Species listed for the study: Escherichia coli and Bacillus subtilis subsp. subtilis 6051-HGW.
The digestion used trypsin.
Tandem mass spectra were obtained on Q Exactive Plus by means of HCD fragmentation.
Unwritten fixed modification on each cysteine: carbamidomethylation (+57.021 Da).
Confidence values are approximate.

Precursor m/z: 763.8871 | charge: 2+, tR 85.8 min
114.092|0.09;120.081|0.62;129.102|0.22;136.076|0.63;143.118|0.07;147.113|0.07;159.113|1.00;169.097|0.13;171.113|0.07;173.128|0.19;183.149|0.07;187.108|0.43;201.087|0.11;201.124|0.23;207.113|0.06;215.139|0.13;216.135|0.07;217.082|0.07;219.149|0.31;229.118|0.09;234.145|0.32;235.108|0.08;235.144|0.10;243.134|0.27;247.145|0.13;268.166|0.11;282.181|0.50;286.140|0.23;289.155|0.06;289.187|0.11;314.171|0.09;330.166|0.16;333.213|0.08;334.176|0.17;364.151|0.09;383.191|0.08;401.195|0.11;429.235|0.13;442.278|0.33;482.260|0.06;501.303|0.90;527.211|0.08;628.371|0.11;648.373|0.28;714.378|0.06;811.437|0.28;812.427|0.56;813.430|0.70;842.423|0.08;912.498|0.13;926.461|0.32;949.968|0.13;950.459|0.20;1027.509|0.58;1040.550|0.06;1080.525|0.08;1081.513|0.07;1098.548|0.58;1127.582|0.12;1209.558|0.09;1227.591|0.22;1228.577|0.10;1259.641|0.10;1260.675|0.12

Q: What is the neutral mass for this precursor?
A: By the relation M = (m/z − 1.00728) × 2, M is 1525.760 Da.

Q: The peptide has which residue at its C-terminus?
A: Lysine (K).

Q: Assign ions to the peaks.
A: 147.113 is y1; 234.145 is y2; 333.213 is y3; 501.303 is y5; 648.373 is y6; 811.437 is y7; 926.461 is y8; 1027.509 is y9; 1098.548 is y10; 1227.591 is y11; 187.108 is b2; 429.235 is b4; 129.102 is y1-H2O; 216.135 is y2-H2O; 1081.513 is y10-NH3; 169.097 is b2-H2O; 282.181 is b3-H2O; 482.260 is b5-H2O; 159.113 is a2; 143.118 is int AV-CO; 171.113 is int AV; 173.128 is int SL-CO; 201.087 is int EA; 201.124 is int SL; 215.139 is int LE-CO; 217.082 is int TD; 243.134 is int LE; 268.166 is int PAV; 314.171 is int LEA; 330.166 is int SLE; 527.211 is int TDYF; 120.081 is imm F; 136.076 is imm Y

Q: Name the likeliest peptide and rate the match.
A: VSLEATDYFPAVSK [firm, 99%]

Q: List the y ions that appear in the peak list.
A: y1, y2, y3, y5, y6, y7, y8, y9, y10 and y11.

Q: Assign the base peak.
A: That's a2 at m/z 159.113, in other words the first 2 residues (VS), charge 1+, minus CO.

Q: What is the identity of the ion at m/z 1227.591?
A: Ion y11 is the peak at m/z 1227.591: the last 11 residues (EATDYFPAVSK), charge 1+.